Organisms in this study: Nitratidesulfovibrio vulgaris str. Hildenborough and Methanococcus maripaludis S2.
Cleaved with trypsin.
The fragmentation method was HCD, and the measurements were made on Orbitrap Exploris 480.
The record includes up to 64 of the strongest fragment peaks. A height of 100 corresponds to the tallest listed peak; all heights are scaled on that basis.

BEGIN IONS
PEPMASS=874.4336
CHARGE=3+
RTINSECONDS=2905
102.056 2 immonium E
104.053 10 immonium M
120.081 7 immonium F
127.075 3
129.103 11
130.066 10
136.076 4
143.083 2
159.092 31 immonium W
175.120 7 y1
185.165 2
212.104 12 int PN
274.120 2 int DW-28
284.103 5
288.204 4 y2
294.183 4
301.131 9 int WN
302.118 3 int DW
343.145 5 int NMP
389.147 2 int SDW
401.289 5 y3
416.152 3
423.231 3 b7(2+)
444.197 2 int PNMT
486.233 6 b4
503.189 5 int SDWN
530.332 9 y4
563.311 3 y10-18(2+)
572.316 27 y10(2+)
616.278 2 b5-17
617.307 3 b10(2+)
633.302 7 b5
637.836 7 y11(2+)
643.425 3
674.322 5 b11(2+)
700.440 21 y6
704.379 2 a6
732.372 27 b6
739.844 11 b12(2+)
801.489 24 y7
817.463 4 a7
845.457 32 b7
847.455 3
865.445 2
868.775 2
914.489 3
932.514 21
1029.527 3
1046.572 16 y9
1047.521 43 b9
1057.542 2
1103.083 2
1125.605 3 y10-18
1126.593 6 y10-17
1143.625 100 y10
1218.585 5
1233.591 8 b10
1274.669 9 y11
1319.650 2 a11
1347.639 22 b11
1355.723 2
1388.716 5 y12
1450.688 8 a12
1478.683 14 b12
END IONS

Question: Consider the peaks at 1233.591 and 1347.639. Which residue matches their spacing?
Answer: With a residue mass of 114.043, asparagine (N) matches the gap of 114.048.

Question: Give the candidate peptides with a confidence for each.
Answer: {"DRVDFVISDWNMPNMTGIELLR": 0.90}